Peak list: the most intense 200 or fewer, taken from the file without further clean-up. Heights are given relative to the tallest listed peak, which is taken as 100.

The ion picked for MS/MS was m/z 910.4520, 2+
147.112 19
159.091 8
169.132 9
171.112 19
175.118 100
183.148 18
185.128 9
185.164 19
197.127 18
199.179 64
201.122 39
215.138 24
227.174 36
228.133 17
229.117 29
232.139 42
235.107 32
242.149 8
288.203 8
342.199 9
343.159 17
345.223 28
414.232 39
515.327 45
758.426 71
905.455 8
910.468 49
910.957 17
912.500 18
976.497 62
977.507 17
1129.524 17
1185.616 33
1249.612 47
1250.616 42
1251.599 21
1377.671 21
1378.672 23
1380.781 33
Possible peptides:
  LGN[Deamidated]GVQC[Carbamidomethyl]LAM[Oxidation]GWGLLGR with an M+1 precursor (prob. 90%)
Molecular formula: C78H127N23O23S2
Calculated mass: 1817.8917 Da
Bonds covered: 11 of 16
Peak identities: y1+ 175.12 | y7+ 758.43 | int. LL-CO 199.18 | y9+ 976.50 | y11+ 1249.61 | y5+ 515.33 | y11+ isotope 1250.62 | y2+ 232.14 | int. LL 227.17 | y11-CH4SO+ 1185.62 | y3+ 345.22 | y12+ isotope 1378.67 | y12+ 1377.67 | b2+ 171.11 | y9-CH4SO+ 912.50 | y9+ isotope 977.51 | b4+ 343.16 | int. VQ 228.13 | int. LA 185.13 | imm W 159.09 | y8+ 905.46

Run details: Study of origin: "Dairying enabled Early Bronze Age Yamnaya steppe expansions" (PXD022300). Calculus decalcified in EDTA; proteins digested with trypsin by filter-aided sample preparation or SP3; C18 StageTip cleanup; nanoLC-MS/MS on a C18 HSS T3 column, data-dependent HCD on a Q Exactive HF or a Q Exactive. Sample details: organism: Homo sapiens; material: dental calculus (ancient). Digest: trypsin. Instrument | Q Exactive HF.